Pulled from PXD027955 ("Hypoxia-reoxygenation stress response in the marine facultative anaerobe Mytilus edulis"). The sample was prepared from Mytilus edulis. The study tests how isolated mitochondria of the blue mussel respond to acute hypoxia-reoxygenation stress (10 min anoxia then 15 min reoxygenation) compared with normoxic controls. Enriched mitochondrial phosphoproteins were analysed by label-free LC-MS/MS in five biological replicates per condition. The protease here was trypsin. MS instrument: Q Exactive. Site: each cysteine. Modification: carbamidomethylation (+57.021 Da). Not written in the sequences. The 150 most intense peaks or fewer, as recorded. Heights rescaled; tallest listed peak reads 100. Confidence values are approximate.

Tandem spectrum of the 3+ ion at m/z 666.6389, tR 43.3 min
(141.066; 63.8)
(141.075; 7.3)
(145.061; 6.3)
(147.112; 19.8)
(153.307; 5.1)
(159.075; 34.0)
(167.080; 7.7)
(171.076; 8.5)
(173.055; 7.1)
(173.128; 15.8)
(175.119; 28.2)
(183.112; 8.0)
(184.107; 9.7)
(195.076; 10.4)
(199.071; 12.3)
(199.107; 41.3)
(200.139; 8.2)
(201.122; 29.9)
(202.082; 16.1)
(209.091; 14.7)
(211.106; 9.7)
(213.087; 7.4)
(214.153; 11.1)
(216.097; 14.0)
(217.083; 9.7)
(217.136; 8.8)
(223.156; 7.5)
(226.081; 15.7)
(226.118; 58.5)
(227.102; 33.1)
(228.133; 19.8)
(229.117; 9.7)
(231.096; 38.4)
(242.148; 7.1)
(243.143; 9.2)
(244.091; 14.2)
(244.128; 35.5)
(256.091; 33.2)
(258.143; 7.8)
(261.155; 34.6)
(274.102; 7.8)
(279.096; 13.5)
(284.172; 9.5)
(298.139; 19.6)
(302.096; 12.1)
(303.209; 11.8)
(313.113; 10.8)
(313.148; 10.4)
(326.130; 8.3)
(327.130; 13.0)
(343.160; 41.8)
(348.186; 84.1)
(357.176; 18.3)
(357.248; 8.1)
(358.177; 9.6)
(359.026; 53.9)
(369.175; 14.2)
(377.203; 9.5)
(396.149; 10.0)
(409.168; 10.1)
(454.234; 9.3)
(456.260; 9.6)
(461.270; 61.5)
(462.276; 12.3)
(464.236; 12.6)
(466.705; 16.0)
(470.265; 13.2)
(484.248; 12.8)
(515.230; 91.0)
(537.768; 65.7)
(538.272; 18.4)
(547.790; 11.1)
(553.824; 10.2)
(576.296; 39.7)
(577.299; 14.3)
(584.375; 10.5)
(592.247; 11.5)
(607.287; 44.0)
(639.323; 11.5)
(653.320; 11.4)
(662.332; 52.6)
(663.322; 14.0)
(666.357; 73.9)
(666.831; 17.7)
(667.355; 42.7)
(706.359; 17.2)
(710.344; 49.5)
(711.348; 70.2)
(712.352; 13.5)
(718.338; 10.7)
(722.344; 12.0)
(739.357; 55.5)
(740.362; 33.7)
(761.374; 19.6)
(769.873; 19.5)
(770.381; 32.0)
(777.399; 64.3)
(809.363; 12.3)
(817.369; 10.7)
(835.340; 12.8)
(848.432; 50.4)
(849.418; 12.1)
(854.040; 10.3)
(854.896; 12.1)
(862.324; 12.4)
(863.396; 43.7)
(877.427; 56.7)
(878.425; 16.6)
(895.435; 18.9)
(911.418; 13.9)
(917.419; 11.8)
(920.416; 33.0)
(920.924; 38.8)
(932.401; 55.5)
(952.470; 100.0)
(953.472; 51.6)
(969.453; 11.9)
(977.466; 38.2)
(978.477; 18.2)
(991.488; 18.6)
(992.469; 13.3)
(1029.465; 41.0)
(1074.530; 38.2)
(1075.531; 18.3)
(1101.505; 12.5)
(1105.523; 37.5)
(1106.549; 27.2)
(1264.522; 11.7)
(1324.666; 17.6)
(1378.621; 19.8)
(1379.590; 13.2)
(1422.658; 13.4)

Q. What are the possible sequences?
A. GTDGENTENKGGVYDISNK
Match probability: 0.99

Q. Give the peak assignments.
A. 141.066 = b2-H2O; 147.112 = y1; 159.075 = b2; 243.143 = y2-H2O; 244.128 = y2-NH3; 256.091 = b3-H2O; 261.155 = y2; 274.102 = b3; 302.096 = int. DGE; 313.113 = b4-H2O; 348.186 = y3; 461.270 = y4; 462.276 = y4 isotope; 576.296 = y5; 577.299 = y5 isotope; 653.320 = y12-H2O++; 662.332 = y12++; 739.357 = y6; 740.362 = y6 isotope; 769.873 = y14++; 911.418 = y17-H2O++; 920.416 = y17++; 920.924 = y17++ isotope; 952.470 = y9; 953.472 = y9 isotope

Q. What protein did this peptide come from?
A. E2.7.3.3 (MEDL_52161, A0A8S3U7C5), residues 302 to 320.